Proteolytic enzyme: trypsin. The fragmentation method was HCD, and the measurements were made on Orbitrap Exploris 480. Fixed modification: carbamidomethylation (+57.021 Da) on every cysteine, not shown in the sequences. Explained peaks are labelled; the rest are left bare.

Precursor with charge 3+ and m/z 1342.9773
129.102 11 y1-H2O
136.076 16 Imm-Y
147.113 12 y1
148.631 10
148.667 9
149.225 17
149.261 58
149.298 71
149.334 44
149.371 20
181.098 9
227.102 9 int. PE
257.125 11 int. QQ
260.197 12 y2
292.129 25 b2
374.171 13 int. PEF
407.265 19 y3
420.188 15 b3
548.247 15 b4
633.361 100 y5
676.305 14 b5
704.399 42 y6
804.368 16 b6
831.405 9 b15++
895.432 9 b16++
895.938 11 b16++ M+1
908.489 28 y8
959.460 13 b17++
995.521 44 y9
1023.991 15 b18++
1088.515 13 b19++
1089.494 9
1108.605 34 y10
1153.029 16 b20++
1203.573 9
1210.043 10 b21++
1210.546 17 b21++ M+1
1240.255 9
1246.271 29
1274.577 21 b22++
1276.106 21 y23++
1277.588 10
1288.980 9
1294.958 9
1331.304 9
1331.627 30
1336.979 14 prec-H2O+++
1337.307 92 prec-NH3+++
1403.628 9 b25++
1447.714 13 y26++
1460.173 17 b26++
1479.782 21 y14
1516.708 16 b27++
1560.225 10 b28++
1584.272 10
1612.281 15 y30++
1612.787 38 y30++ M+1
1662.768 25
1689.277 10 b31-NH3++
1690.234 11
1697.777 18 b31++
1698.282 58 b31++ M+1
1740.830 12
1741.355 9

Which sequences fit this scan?
YQQQQQGGSQSQKGKQQEEENEGSNILSGFAPEFLK [secure, 99%]

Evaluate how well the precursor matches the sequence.
Theory gives m/z 1342.9737; the error is then +2.7 ppm.

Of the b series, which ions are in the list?
b2, b3, b4, b5, b6, b15, b16, b17, b18, b19, b20, b21, b22, b25, b26, b27, b28 and b31.